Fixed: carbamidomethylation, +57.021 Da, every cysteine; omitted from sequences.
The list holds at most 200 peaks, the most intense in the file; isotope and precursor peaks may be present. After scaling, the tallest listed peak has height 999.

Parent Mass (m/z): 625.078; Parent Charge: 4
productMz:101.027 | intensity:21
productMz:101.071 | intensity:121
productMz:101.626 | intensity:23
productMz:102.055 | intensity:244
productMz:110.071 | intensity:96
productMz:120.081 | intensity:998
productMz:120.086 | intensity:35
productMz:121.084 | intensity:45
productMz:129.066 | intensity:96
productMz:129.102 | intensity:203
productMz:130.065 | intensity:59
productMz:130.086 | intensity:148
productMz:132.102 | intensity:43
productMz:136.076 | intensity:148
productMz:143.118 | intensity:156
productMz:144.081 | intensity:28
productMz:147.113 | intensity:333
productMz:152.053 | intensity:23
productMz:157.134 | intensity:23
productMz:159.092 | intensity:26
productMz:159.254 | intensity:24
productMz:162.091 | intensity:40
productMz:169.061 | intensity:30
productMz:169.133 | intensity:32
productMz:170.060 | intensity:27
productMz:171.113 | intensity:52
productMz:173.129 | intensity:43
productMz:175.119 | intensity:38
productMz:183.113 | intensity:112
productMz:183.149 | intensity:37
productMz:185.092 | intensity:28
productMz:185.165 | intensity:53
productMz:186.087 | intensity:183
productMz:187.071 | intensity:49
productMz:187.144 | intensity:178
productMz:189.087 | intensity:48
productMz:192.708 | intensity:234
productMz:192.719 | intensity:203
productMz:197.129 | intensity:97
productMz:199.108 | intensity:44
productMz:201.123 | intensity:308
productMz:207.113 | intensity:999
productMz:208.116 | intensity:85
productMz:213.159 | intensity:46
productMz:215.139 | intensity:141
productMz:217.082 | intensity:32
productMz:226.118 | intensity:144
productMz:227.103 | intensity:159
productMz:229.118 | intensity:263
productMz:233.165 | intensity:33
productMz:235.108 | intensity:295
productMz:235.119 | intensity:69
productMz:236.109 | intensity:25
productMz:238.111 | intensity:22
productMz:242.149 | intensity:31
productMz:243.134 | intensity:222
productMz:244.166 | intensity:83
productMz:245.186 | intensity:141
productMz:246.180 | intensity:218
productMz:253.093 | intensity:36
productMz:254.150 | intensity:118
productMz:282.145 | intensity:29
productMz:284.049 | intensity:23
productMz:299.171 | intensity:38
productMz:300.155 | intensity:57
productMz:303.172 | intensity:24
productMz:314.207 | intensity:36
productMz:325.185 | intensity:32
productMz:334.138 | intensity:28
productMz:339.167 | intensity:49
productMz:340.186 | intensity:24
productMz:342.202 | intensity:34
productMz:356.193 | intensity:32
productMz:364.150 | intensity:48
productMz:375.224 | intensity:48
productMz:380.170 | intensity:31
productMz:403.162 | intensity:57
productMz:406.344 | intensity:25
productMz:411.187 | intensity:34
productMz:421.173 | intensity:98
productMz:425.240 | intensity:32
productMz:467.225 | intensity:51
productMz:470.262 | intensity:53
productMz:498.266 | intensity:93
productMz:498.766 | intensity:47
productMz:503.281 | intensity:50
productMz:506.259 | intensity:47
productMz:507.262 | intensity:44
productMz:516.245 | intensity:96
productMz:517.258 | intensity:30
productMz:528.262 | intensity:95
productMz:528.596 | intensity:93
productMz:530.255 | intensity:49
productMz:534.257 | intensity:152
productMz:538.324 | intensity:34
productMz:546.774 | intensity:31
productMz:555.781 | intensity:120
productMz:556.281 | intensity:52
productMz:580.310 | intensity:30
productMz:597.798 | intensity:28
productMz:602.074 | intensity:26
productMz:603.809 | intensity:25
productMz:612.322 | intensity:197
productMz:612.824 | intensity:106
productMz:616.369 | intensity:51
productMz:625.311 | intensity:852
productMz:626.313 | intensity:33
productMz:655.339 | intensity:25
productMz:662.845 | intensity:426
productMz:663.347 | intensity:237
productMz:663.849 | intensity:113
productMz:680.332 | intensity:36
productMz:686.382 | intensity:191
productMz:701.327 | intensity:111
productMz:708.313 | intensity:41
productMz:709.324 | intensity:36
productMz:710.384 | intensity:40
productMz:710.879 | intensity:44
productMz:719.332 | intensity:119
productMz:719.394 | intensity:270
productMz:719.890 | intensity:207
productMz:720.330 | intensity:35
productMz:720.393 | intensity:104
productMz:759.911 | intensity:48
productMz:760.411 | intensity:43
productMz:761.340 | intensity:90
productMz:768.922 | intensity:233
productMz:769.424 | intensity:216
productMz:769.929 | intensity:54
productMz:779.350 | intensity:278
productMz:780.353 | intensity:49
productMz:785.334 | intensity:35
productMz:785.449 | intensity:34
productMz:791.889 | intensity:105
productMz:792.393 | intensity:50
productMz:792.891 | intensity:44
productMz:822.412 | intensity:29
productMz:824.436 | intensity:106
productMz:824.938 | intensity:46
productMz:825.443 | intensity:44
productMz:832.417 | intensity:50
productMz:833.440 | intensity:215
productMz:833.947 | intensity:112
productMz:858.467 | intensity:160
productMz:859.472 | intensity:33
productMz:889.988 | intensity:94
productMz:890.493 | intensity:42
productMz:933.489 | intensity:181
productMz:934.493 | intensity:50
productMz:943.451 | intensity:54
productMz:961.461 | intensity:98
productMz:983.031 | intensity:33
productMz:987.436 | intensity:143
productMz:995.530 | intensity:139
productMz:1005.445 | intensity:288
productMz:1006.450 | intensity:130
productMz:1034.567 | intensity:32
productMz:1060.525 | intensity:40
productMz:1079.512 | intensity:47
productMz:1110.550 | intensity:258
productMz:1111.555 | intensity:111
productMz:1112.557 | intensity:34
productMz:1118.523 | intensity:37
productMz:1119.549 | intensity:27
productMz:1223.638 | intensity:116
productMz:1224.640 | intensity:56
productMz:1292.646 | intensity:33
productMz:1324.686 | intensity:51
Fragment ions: 101.071 = imm(Q), 102.055 = imm(E), 110.071 = imm(H), 120.081 = imm(F), 121.084 = imm(F) isotope, 129.102 = y1-H2O, 130.086 = y1-NH3, 143.118 = internal-GL-CO, 147.113 = y1, 169.061 = internal-EG-H2O, 171.113 = internal-GL, 185.165 = internal-VL-CO, 186.087 = internal-GQ, 187.071 = internal-EG, 187.144 = internal-LT-CO, 197.129 = internal-LT-H2O, 201.123 = internal-EV-CO, 207.113 = a2, 208.116 = a2 isotope, 213.159 = internal-VL, 215.139 = internal-LT, 229.118 = internal-EV, 235.108 = b2, 236.109 = b2 isotope, 242.149 = internal-QL, 243.134 = internal-LE, 246.180 = y2, 253.093 = internal-DH, 282.145 = internal-EGL-H2O, 299.171 = internal-LGQ, 300.155 = internal-EGL, 314.207 = internal-VLT, 334.138 = internal-FEG, 342.202 = internal-LEV, 356.193 = internal-NQL, 364.150 = b3, 375.224 = y3, 380.170 = internal-HNQ, 403.162 = b4-H2O, 421.173 = b4, 467.225 = internal-TLDH, 470.262 = internal-QLEV, 498.266 = y8^2+, 498.766 = y8^2+ isotope, 503.281 = y4, 506.259 = a5, 516.245 = b5-H2O, 534.257 = b5, 546.774 = y9-H2O^2+, 555.781 = y9^2+, 556.281 = y9^2+ isotope, 603.809 = y10-NH3^2+, 612.322 = y10^2+, 612.824 = y10^2+ isotope, 616.369 = y5, 662.845 = y11^2+, 663.347 = y11^2+ isotope, 663.849 = y11^2+ 2nd isotope, 701.327 = b7-H2O, 710.384 = y12-H2O^2+, 710.879 = y12-NH3^2+, 719.332 = b7, 719.394 = y12^2+, 719.890 = y12^2+ isotope, 720.330 = b7 isotope, 720.393 = y12^2+ 2nd isotope, 759.911 = y13-H2O^2+, 760.411 = y13-H2O^2+ isotope, 768.922 = y13^2+, 769.424 = y13^2+ isotope, 769.929 = y13^2+ 2nd isotope, 824.436 = y14-H2O^2+, 824.938 = y14-H2O^2+ isotope, 825.443 = y14-H2O^2+ 2nd isotope, 832.417 = b8, 833.440 = y14^2+, 833.947 = y14^2+ isotope, 858.467 = y7, 859.472 = y7 isotope, 889.988 = y15^2+, 890.493 = y15^2+ isotope, 943.451 = b9-H2O, 961.461 = b9, 995.530 = y8, 1060.525 = b10, 1110.550 = y9, 1111.555 = y9 isotope, 1112.557 = y9 2nd isotope, 1223.638 = y10, 1224.640 = y10 isotope, 1324.686 = y11
Peptide candidates:
#1 SFEGLGQLEVLTLDHNQLQEVK: very strong, 99%
Modified residues: none
Calculated mass: 2496.2860 Da
Bond coverage: 18 of 21
Neutral mass: 2496.283 Da
Order not fixed by the main ion series: S1-F2, G6-Q7, N16-Q17

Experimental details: Biological source: Homo sapiens. Enzymatic digestion was performed using trypsin. The method of fragmentation was HCD.